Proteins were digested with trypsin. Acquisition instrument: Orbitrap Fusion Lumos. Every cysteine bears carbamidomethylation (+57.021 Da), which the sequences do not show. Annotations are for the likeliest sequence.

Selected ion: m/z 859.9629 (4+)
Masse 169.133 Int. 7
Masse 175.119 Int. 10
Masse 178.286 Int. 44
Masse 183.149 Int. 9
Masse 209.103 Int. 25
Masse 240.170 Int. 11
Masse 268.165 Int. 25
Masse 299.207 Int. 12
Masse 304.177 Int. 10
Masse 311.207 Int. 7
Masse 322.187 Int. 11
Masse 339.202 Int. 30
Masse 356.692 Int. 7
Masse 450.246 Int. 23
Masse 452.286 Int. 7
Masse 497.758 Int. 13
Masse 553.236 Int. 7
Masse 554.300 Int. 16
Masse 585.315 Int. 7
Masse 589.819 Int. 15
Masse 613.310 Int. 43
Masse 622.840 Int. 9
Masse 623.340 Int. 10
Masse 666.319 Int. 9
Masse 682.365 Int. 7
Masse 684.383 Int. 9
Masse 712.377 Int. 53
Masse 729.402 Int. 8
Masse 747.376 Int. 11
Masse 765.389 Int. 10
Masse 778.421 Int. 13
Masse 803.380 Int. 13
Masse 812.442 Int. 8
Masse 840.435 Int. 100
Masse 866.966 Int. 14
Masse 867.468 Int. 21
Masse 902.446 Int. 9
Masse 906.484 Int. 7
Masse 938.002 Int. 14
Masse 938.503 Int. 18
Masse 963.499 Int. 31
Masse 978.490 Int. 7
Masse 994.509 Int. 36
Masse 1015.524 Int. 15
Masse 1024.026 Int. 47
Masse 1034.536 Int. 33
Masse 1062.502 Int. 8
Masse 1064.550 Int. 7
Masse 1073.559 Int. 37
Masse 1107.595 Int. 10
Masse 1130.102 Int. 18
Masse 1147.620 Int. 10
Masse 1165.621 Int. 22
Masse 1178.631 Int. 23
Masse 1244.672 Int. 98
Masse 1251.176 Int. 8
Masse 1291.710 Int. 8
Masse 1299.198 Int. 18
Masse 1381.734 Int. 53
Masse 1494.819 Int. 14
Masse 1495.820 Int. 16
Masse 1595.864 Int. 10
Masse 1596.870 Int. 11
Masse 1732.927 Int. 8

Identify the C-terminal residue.
That is arginine (R).

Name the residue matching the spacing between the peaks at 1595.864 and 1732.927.
The interval measures 137.063 and matches histidine (H), residue mass 137.059.

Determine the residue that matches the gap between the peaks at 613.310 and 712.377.
A residue mass of 99.068, that of valine (V), matches the observed gap of 99.067.

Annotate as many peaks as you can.
175.119 → y1 +R
778.421 → y7
906.484 → y8 +Q
963.499 → y9 +G
1034.536 → y10 +A
1147.620 → y11 +L
1244.672 → y12 +P
622.840 → y12 2+
1381.734 → y13 +H
1494.819 → y14 +I
1595.864 → y15 +T
1732.927 → y16 +H
866.966 → y16 2+
938.002 → y18 2+ +AA
1024.026 → y20 2+ +GD
1073.559 → y21 2+ +V
1130.102 → y22 2+ +L
1165.621 → y23 2+ +A
1299.198 → y26 2+ +PGL
209.103 → b2 +HA
322.187 → b3 +L
450.246 → b4 +Q
613.310 → b5 +Y
712.377 → b6 +V
356.692 → b6 2+
840.435 → b7 +Q
994.509 → b9 +PG
497.758 → b9 2+
1107.595 → b10 +L
554.300 → b10 2+
1178.631 → b11 +A
589.819 → b11 2+
1291.710 → b12 +L
1064.550 → y21-H2O 2+
304.177 → b3-H2O
585.315 → a5
684.383 → a6
812.442 → a7
268.165 → internal PGL
339.202 → internal PGLA
452.286 → internal PGLAL
623.340 → y12 2+ isotope
867.468 → y16 2+ isotope
938.503 → y18 2+ isotope
1495.820 → y14 isotope
1596.870 → y15 isotope

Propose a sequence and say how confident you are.
  HALQYVQPGLALVGDAAHTIHPLAGQGVNLGYR (high, 99%)